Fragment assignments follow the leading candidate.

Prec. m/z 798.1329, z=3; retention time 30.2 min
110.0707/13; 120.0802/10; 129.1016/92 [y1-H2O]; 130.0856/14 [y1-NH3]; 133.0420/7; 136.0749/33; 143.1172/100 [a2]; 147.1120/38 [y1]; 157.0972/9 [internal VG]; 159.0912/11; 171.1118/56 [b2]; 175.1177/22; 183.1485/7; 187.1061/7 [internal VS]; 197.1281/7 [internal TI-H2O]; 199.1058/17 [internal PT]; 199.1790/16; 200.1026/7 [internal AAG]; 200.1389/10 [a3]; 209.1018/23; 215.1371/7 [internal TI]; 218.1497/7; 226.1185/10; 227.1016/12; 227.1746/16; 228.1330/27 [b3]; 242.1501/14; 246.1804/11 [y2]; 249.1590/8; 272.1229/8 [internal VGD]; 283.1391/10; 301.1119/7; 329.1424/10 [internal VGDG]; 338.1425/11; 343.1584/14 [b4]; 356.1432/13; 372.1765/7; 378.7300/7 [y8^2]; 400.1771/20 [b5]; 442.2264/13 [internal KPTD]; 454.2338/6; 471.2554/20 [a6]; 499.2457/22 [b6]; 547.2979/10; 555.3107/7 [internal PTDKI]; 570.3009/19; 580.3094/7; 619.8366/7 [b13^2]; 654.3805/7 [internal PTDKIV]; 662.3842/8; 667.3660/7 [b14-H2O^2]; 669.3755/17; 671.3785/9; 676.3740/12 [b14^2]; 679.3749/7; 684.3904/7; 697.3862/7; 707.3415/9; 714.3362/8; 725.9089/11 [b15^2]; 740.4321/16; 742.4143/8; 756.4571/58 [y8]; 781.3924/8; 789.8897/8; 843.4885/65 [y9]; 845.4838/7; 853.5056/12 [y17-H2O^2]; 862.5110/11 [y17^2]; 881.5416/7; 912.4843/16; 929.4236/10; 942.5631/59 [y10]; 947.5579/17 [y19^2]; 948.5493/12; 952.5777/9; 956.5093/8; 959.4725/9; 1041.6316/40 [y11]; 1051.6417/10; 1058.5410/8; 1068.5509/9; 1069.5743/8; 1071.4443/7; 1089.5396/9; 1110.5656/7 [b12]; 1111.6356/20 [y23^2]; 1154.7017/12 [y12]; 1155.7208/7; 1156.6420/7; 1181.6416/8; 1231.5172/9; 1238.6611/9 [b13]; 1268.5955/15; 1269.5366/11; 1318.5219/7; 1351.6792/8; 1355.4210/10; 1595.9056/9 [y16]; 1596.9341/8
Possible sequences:
* AVGDGVAVKPTDKIVVSPAAGTIVK: high, 99%
Formula: C107H186N28O33
Error: +1.3 ppm
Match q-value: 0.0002
Stretches of unproven order: A1-V2, A7-V8, P10-D12, P18-I23

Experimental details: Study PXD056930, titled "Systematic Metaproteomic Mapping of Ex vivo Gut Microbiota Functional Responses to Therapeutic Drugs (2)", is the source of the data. Digest: trypsin. The measurements used Orbitrap Exploris 480 as the mass spectrometer and HCD for fragmentation.